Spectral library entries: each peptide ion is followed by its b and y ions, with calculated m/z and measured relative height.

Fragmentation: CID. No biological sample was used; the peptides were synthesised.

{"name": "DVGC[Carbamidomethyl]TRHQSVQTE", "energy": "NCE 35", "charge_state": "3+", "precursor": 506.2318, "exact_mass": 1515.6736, "productMz": [148.060,215.103,249.108,377.167,413.685,476.235,477.714,521.230,570.764,634.794,651.796,685.318], "y": [4,14,17,1,2,1,4,2,16,80,35,100], "ann": ["y1","b2","y2","y3","b7++","y4","b8++","b9++","b10++","b11++","y11++","b12++"]}

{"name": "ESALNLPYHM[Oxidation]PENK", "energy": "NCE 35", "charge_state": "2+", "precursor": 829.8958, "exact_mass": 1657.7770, "productMz": [261.156,288.119,401.203,487.251,513.256,515.246,516.234,572.776,586.774,628.330,629.798,634.286,635.300,686.340,699.822,721.858,756.843,765.375,771.345,888.446,934.409,1025.505,1031.462,1144.546,1172.541,1258.589,1371.673,1398.636,1512.679], "y": [4,3,1,19,3,5,3,2,5,8,6,13,2,9,4,7,12,15,15,2,4,14,100,21,20,9,2,7,3], "ann": ["y2","b3","b4","y4","b9++","b5","y8++","y9++","b10++","b6","y10++","y5","b11++","y11++","b12++","y12++","b13++","y13++","y6","b8","y7","b9","y8","y9","b10","y10","y11","b12","b13"]}

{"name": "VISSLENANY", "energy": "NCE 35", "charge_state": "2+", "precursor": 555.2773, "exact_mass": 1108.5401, "productMz": [182.081,213.160,296.124,300.192,367.161,387.224,481.204,500.308,610.247,629.350,723.331,743.393,810.363,814.430,897.395,928.473], "y": [41,16,23,14,16,6,70,31,34,97,4,20,11,31,30,100], "ann": ["y1","b2","y2","b3","y3","b4","y4","b5","y5","b6","y6","b7","y7","b8","y8","b9"]}

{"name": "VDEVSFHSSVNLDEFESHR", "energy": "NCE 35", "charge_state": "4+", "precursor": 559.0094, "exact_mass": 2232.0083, "productMz": [215.103,344.145,399.210,402.685,443.214,528.253,573.762,597.608,630.631,673.645,710.329,711.987,715.333,778.858,779.855,895.908], "y": [7,3,2,3,2,2,1,29,24,100,4,87,3,2,2,2], "ann": ["b2","b3","y3","y6++","b4","y4","y9++","y15+++","y16+++","y17+++","y12++","y18+++","b13++","y13++","b14++","y15++"]}